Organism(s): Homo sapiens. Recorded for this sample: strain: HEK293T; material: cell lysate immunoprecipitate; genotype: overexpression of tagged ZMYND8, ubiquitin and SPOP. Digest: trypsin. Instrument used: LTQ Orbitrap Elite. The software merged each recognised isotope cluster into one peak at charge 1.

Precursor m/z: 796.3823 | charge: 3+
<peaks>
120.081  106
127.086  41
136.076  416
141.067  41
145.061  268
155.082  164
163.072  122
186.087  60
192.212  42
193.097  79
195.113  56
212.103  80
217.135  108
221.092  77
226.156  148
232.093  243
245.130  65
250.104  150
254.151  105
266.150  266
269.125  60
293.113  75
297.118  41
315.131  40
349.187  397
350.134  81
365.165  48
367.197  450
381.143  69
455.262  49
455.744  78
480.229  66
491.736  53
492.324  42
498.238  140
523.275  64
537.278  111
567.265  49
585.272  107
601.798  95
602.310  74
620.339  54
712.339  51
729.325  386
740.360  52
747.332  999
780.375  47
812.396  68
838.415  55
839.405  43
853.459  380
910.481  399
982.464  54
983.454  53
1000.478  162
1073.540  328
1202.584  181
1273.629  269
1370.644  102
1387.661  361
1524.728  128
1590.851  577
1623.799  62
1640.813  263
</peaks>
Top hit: FPPLGGGGGIGYEANPGVPPATMSGS (0.99)
Elemental formula: C106H159N27O34S; Calculated monoisotopic mass: 2386.1263 Da; Explained intensity: 77%; Backbone bonds with an ion: 13 of 25; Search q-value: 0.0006; Protein match: Splicing factor, proline- and glutamine-rich (SFPQ, P23246); Residues: 631-656; Taxon: Homo sapiens; Neutral mass: 2386.125 Da; Peptide ends: one end was not made by the enzyme; Residues whose order the peaks leave open: F1-P2, P3-L4, P16-V18, P19-T22, G25-S26
Peak identities: 120.08 (imm. F) | 127.09 (int. PG-CO) | 136.08 (imm. Y) | 145.06 (y2-H2O) | 155.08 (int. PG) | 163.07 (y2) | 186.09 (int. AN) | 193.10 (int. GY-CO) | 195.11 (int. PP) | 212.10 (int. NP) | 217.14 (a2) | 221.09 (int. GY) | 232.09 (y3-H2O) | 245.13 (b2) | 250.10 (y3) | 254.15 (int. PGV) | 266.15 (int. PPA) | 269.13 (int. NPG) | 293.11 (int. YE) | 297.12 (int. EAN-H2O) | 315.13 (int. EAN) | 350.13 (int. GYE) | 367.20 (int. PPAT) | 381.14 (y4) | 455.26 (b4) | 498.24 (int. PPATM) | 585.27 (int. PPATMS) | 729.33 (y8-H2O) | 740.36 (b9) | 747.33 (y8) | 853.46 (b10) | 910.48 (b11) | 982.46 (y11-H2O) | 1000.48 (y11) | 1073.54 (b12) | 1202.58 (b13) | 1273.63 (b14) | 1370.64 (b15-NH3) | 1387.66 (b15) | 1524.73 (b17-NH3) | 1623.80 (b18-NH3) | 1640.81 (b18)